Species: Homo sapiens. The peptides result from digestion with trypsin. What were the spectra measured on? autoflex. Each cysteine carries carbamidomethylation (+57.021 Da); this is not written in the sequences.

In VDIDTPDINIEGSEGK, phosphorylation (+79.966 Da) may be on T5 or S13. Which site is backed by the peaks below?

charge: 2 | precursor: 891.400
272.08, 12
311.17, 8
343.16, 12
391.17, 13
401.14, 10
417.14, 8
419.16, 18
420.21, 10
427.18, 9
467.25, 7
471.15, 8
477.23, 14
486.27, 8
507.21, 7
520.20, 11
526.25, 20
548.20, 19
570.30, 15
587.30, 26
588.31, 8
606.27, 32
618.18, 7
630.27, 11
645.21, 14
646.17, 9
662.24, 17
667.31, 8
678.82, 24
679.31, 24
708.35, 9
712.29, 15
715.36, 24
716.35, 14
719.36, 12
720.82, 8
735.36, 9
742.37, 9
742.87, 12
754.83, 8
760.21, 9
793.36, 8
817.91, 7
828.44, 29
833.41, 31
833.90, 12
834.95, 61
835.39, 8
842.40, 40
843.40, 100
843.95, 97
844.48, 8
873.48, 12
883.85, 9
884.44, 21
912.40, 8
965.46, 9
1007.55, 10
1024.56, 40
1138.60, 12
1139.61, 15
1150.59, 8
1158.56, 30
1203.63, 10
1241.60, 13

The position is T5, as in VDIDT(+79.97)PDINIEGSEGK. Looking at y6 at 606.27, y8 at 833.41 and y11 at 1158.56, the match is with T5, not with S13.

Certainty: 99%
Fragment assignments:
y4: 420.21
y5: 477.23
b5-H3PO4: 526.25
y6: 606.27
y13-H3PO4²⁺: 678.82
y7: 719.36
y14-H3PO4²⁺: 735.36
y8: 833.41
precursor-H3PO4²⁺: 842.40
b9-H3PO4: 965.46
y11: 1158.56
y12-H3PO4: 1241.60